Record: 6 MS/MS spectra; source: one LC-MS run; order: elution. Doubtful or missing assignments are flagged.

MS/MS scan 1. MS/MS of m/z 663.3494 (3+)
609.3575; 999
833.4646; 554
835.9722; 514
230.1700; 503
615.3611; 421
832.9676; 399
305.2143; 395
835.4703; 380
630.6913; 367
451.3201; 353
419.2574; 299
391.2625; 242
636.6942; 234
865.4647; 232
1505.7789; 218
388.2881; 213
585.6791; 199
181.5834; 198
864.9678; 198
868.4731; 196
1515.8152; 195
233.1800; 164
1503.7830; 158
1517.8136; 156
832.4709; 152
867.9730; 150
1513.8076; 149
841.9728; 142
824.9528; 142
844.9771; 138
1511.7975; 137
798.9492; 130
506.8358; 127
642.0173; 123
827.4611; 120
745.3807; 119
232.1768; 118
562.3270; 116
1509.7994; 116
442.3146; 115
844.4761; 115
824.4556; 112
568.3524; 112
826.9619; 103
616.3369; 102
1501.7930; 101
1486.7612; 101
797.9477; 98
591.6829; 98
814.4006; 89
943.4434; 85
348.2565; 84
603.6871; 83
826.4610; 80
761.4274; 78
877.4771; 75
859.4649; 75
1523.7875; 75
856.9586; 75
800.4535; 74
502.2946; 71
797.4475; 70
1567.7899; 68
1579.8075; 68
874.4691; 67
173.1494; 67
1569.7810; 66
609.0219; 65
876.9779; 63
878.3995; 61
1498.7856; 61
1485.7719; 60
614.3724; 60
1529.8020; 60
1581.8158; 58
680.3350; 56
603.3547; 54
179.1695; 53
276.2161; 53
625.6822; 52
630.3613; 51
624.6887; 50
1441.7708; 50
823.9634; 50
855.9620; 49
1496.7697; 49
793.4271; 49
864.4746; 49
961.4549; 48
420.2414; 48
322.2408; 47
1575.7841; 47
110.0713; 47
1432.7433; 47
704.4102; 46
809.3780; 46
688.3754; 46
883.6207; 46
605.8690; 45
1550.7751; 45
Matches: {"[+304.2071]-NM[+15.9949]NES[+79.9663]EK[+304.2071]K[+304.2071]": "fairly confident"}
Elemental formula: C62[13C]21H142N15[15N]6O29PS
Error: -0.2 ppm
Share of listed intensity explained: 21%
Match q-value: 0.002
Peak assignments: 305.2143 is tag ion | 391.2625 is a1 | 419.2574 is b1 | 442.3146 is y2++ | 451.3201 is y1 | 502.2946 is b2-CH4SO | 506.8358 is y3++ | 605.8690 is y5-H3PO4++ | 616.3369 is b3-CH4SO | 630.6913 is p-H3PO4+++ | 642.0173 is p-CH4SO+++ | 680.3350 is b3 | 745.3807 is b4-CH4SO | 809.3780 is b4 | 878.3995 is b5-H3PO4 | 883.6207 is y2 | 1505.7789 is y7-CH4SO | 1569.7810 is y7

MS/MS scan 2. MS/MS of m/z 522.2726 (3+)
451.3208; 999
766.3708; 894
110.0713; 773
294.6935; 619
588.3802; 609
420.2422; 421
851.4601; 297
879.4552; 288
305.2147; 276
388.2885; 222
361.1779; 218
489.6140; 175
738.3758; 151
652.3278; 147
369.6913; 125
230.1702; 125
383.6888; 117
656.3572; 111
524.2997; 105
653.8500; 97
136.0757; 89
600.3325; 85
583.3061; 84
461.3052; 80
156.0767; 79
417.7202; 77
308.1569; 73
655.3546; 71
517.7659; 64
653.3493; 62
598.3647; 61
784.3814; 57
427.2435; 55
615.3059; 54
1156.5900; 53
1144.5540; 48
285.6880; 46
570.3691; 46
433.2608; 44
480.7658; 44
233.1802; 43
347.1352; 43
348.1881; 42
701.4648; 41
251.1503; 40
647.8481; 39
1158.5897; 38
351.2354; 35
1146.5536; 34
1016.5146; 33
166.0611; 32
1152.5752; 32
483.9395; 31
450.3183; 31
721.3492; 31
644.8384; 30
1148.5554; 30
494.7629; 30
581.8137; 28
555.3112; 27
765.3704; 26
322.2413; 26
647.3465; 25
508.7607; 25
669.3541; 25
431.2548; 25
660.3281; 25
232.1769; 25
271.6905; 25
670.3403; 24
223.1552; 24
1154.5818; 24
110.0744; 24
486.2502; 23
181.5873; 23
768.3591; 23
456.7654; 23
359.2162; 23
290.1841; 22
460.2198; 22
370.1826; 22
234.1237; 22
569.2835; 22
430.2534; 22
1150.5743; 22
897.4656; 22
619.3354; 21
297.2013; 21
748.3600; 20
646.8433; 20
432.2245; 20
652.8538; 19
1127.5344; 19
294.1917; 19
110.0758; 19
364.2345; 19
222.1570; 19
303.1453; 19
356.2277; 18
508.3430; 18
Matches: {"[+304.2071]-DYS[+79.9663]NIHK[+304.2071]": "confident"}
Elemental formula: C54[13C]14H108N13[15N]4O22P
Error: +1.0 ppm
Share of listed intensity explained: 60%
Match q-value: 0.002
Peak assignments: 110.0713 is H immonium | 136.0757 is Y immonium | 223.1552 is IH-CO internal | 251.1503 is IH internal | 294.6935 is y2++ | 305.2147 is tag ion | 351.2354 is y3++ | 420.2422 is b1 | 451.3208 is y1 | 489.6140 is p-H3PO4+++ | 508.7607 is b6-H3PO4++ | 524.2997 is y6-H3PO4++ | 555.3112 is a2 | 570.3691 is y2-H2O | 583.3061 is b2 | 588.3802 is y2 | 652.3278 is b3-H3PO4 | 701.4648 is y3 | 766.3708 is b4-H3PO4 | 879.4552 is b5-H3PO4 | 1016.5146 is b6-H3PO4

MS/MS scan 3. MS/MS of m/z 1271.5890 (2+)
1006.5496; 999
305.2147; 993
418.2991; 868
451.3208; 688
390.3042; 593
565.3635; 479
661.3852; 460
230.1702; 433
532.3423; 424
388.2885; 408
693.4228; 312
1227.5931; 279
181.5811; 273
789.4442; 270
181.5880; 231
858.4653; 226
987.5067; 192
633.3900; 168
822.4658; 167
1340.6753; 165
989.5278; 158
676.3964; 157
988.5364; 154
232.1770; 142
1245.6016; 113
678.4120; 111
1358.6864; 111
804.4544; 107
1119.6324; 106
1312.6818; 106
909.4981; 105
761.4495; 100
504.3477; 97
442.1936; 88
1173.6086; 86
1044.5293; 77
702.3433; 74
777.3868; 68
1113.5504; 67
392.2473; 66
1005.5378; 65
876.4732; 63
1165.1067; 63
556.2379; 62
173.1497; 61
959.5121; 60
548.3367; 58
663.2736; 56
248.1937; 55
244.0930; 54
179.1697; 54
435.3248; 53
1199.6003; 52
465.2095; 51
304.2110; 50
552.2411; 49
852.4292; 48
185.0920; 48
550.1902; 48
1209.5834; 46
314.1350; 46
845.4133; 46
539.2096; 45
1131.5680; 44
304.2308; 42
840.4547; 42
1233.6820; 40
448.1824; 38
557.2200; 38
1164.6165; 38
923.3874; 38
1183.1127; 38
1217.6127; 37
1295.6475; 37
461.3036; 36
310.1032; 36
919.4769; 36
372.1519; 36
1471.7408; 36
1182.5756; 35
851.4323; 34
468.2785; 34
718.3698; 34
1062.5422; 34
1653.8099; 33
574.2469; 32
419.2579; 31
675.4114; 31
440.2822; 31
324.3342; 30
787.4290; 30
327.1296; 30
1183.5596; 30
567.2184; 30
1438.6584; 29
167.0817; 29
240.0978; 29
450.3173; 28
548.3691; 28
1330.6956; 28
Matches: {"[+304.2071]-INEQS[+79.9663]EGS[+79.9663]NLPSEQNK[+304.2071]": "fairly confident", "[+304.2071]-INEQSEGS[+79.9663]NLPS[+79.9663]EQNK[+304.2071]": "doubtful"}
Elemental formula: C87[13C]14H168N24[15N]4O43P2
Error: -0.5 ppm
Share of listed intensity explained: 64%
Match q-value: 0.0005
Peak assignments for the first candidate: 167.0817 is PS-H2O internal | 185.0920 is PS internal | 244.0930 is NE internal | 305.2147 is tag ion | 314.1350 is PSE internal | 372.1519 is NEQ internal | 390.3042 is a1 | 418.2991 is b1 | 442.1936 is PSEQ internal | 451.3208 is y1 | 504.3477 is a2 | 532.3423 is b2 | 548.3367 is y2-NH3 | 556.2379 is PSEQN internal | 565.3635 is y2 | 633.3900 is a3 | 661.3852 is b3 | 675.4114 is y3-H2O | 676.3964 is y3-NH3 | 693.4228 is y3 | 761.4495 is a4 | 789.4442 is b4 | 804.4544 is y4-H2O | 822.4658 is y4 | 858.4653 is b5-H3PO4 | 909.4981 is y5 | 987.5067 is b6-H3PO4 | 988.5364 is y6-H2O | 989.5278 is y6-NH3 | 1006.5496 is y6 | 1044.5293 is b7-H3PO4 | 1119.6324 is y7 | 1233.6820 is y8 | 1438.6584 is b10-H3PO4

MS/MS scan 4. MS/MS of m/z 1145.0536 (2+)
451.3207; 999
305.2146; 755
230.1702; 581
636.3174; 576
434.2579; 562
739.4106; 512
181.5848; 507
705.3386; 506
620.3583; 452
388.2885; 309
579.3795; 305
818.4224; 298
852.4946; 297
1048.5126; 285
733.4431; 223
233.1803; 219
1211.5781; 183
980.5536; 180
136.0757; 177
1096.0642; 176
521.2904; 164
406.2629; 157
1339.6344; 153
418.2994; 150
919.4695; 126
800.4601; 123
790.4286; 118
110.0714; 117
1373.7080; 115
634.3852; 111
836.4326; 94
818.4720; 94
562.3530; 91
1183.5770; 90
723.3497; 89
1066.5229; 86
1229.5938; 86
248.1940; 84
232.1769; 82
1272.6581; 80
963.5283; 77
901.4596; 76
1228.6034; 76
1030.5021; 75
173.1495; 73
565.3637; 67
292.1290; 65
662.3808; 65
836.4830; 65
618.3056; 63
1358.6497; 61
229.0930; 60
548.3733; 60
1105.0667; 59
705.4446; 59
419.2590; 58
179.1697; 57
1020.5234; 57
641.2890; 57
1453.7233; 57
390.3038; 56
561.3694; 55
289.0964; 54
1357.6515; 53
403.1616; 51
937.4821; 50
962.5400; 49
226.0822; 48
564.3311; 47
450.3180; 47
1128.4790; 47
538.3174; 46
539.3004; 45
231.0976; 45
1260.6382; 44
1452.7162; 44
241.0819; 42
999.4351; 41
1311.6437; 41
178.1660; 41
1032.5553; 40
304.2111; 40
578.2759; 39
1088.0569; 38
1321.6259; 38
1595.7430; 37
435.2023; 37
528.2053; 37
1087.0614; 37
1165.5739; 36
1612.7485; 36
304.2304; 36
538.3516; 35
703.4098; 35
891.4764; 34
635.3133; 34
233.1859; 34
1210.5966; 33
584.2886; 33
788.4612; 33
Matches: {"[+304.2071]-ESDSLT[+79.9663]EYQLC[+57.0215]QK[+304.2071]": "tentative", "[+304.2071]-ESDS[+79.9663]LTEYQLC[+57.0215]QK[+304.2071]": "doubtful"}
Peak assignments for the first candidate: 136.0757 is Y immonium | 289.0964 is C[+57.0215]Q internal | 292.1290 is YQ internal | 305.2146 is tag ion | 406.2629 is a1 | 434.2579 is b1 | 451.3207 is y1 | 521.2904 is b2 | 561.3694 is y2-H2O | 562.3530 is y2-NH3 | 579.3795 is y2 | 618.3056 is b3-H2O | 636.3174 is b3 | 705.3386 is b4-H2O | 723.3497 is b4 | 739.4106 is y3 | 818.4224 is b5-H2O | 836.4326 is b5 | 852.4946 is y4 | 919.4695 is b6-H3PO4 | 963.5283 is y5-NH3 | 980.5536 is y5 | 999.4351 is b6-H2O | 1048.5126 is b7-H3PO4 | 1096.0642 is p-H3PO4++ | 1128.4790 is b7-H2O | 1211.5781 is b8-H3PO4 | 1272.6581 is y7 | 1339.6344 is b9-H3PO4 | 1452.7162 is b10-H3PO4 | 1453.7233 is b10-H3PO4 isotope | 1612.7485 is b11-H3PO4

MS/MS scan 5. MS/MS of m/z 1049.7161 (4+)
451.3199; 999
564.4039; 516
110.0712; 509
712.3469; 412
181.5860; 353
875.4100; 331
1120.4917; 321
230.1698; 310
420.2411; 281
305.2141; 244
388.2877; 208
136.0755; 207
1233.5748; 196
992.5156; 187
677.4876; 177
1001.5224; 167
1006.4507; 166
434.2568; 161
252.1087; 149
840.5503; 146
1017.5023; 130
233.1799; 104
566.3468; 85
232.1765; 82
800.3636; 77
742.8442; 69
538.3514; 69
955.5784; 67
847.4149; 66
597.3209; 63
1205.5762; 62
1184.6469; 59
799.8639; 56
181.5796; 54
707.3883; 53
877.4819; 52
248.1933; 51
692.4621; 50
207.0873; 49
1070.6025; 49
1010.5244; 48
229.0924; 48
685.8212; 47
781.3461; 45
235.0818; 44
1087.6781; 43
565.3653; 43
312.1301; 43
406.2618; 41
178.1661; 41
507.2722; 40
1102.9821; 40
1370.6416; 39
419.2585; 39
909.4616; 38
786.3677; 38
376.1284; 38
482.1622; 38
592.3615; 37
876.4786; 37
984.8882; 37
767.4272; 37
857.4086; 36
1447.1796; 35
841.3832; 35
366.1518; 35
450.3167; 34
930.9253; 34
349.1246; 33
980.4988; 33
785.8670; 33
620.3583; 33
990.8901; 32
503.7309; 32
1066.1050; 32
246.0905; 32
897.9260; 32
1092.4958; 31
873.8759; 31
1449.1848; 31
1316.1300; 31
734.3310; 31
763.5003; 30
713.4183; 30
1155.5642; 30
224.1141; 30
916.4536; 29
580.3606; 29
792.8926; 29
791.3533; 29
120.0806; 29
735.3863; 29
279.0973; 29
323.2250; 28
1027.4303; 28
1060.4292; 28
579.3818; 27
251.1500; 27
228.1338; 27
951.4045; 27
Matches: {"[+304.2071]-EYDYMNLHNNM[+15.9949]LS[+79.9663]EEM[+15.9949]QSDNHNDDYIIK[+304.2071]": "tentative", "[+304.2071]-EYDYMNLHNNM[+15.9949]LSEEM[+15.9949]QS[+79.9663]DNHNDDYIIK[+304.2071]": "tentative"}
Peak assignments for the first candidate: 110.0712 is H immonium | 136.0755 is Y immonium | 224.1141 is HN-CO internal | 228.1338 is NL internal | 229.0924 is NN internal | 246.0905 is MN internal | 251.1500 is LH internal | 252.1087 is HN internal | 279.0973 is YD internal | 305.2141 is tag ion | 366.1518 is HNN internal | 376.1284 is NNM[+15.9949] internal | 406.2618 is a1 | 434.2568 is b1 | 451.3199 is y1 | 482.1622 is HNDD internal | 564.4039 is y2 | 597.3209 is b2 | 677.4876 is y3 | 685.8212 is b8++ | 712.3469 is b3 | 734.3310 is b9-NH3++ | 742.8442 is b9++ | 791.3533 is b10-NH3++ | 799.8639 is b10++ | 800.3636 is b10++ isotope | 840.5503 is y4 | 847.4149 is a4 | 875.4100 is b4 | 955.5784 is y5 | 1006.4507 is b5 | 1070.6025 is y6 | 1092.4958 is a6 | 1120.4917 is b6 | 1184.6469 is y7 | 1205.5762 is a7 | 1233.5748 is b7 | 1370.6416 is b8

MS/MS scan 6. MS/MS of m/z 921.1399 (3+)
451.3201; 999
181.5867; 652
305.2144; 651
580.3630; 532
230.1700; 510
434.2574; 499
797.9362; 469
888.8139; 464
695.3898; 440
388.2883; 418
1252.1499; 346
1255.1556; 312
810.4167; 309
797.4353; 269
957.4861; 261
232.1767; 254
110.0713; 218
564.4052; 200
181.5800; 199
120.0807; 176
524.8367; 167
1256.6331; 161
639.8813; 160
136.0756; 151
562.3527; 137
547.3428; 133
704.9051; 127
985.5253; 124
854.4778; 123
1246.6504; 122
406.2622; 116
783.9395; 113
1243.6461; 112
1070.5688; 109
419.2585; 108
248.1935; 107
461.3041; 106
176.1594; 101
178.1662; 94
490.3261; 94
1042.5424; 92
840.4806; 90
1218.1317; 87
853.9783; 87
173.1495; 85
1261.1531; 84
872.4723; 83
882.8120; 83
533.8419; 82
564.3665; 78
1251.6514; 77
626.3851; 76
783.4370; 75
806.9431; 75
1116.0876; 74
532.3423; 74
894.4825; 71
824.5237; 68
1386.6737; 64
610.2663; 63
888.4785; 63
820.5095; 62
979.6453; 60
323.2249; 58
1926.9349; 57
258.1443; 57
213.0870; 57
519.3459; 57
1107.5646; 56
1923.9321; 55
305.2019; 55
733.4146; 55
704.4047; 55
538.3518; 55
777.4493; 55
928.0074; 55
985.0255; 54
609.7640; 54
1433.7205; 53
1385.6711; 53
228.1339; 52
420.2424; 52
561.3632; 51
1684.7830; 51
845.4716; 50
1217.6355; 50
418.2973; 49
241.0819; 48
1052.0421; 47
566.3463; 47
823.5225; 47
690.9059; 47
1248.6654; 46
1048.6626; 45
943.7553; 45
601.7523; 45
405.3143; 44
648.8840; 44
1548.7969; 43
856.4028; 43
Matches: {"[+304.2071]-ELK[+304.2071]S[+79.9663]TEEGELFDDEK[+304.2071]": "fairly confident", "[+304.2071]-ELK[+304.2071]ST[+79.9663]EEGELFDDEK[+304.2071]": "doubtful"}
Elemental formula: C99[13C]21H193N20[15N]6O44P
Error: +1.8 ppm
Share of listed intensity explained: 46%
Peak assignments for the first candidate: 120.0807 is F immonium | 305.2144 is tag ion | 406.2622 is a1 | 434.2574 is b1 | 451.3201 is y1 | 490.3261 is b3++ | 519.3459 is a2 | 524.8367 is b4-H3PO4++ | 547.3428 is b2 | 562.3527 is y2-H2O | 580.3630 is y2 | 639.8813 is b6-H3PO4++ | 695.3898 is y3 | 704.4047 is b7-H3PO4++ | 797.4353 is b9-H3PO4++ | 797.9362 is b9-H3PO4++ isotope | 810.4167 is y4 | 853.9783 is b10-H3PO4++ | 854.4778 is b10-H3PO4++ isotope | 888.4785 is p-H3PO4+++ | 957.4861 is y5 | 979.6453 is b3 | 985.0255 is b12-H3PO4++ | 985.5253 is b12-H3PO4++ isotope | 1042.5424 is b13-H3PO4++ | 1048.6626 is b4-H3PO4 | 1070.5688 is y6 | 1256.6331 is y8 | 1385.6711 is y9 | 1386.6737 is y9 isotope | 1684.7830 is y12-H3PO4

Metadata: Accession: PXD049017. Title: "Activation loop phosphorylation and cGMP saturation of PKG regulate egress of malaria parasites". The sample material stems from Plasmodium falciparum 3D7. Experimental condition: strain: 3D7; material: schizonts; treatment: compound 2 for 2 h then washout for 15 min; extract: phosphopeptides (SMOAC TiO2 and Fe-NTA), high pH reversed-phase fraction; tmt mix: PKG-GFP control, pkg T695A and pkg T695E lines (rapamycin treated), 3 biological x 2 technical replicates; fraction: 4. Digestion was done with trypsin. Acquisition details: instrument Orbitrap Eclipse, fragmentation HCD.